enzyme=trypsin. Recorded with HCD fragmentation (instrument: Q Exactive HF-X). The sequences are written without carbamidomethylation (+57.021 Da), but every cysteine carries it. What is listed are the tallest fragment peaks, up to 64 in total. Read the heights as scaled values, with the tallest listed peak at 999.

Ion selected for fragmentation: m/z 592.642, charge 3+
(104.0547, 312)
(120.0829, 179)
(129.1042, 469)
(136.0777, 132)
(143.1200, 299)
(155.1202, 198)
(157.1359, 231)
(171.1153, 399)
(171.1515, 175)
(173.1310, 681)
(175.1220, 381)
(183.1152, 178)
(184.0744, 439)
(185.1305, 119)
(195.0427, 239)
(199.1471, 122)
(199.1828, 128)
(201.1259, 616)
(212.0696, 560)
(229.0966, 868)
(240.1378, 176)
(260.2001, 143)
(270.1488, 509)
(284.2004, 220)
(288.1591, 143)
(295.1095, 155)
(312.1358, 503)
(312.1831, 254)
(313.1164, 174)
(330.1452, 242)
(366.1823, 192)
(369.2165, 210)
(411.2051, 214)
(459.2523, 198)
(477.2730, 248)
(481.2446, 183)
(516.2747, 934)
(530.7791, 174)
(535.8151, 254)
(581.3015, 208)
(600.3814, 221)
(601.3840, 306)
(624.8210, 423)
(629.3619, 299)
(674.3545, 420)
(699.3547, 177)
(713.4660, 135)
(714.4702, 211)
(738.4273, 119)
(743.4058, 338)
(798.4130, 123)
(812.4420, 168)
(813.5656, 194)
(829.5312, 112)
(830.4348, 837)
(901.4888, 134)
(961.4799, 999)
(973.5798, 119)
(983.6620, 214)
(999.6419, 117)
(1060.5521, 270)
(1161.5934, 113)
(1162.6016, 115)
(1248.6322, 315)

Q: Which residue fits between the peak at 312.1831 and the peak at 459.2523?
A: Taking the difference yields 147.0692, in agreement with phenylalanine (F), residue mass 147.0684.

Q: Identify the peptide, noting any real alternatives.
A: NNTVVSTVMSNLGFHR, confident, 99%

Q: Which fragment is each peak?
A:
| m/z | ion |
|---|---|
| 175.1220 | y1 |
| 312.1831 | y2 |
| 459.2523 | y3 |
| 516.2747 | y4 |
| 629.3619 | y5 |
| 743.4058 | y6 |
| 830.4348 | y7 |
| 961.4799 | y8 |
| 481.2446 | y8(2+) |
| 1060.5521 | y9 |
| 530.7791 | y9(2+) |
| 1161.5934 | y10 |
| 581.3015 | y10(2+) |
| 1248.6322 | y11 |
| 624.8210 | y11(2+) |
| 674.3545 | y12(2+) |
| 229.0966 | b2 |
| 330.1452 | b3 |
| 212.0696 | b2-17 |
| 312.1358 | b3-18 |
| 313.1164 | b3-17 |
| 411.2051 | b4-18 |
| 798.4130 | b8-17 |
| 143.1200 | internal-LG-28 |
| 171.1153 | internal-LG |
| 171.1515 | internal-VV-28 |
| 173.1310 | internal-TV-28 |
| 183.1152 | internal-TV-18 |
| 199.1471 | internal-VV |
| 201.1259 | internal-TV |
| 270.1488 | internal-VST-18 |
| 288.1591 | internal-VST |
| 104.0547 | imm. M |
| 120.0829 | imm. F |
| 1162.6016 | y10 13C |

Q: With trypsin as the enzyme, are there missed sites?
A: Count: 0.

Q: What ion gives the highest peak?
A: That peak, m/z 961.4799, is y8: the last 8 residues (MSNLGFHR), charge 1+.

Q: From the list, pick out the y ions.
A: y1, y2, y3, y4, y5, y6, y7, y8, y9, y10, y11 and y12.

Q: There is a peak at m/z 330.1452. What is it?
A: It is b3 at m/z 330.1452: the first 3 residues (NNT), charge 1+.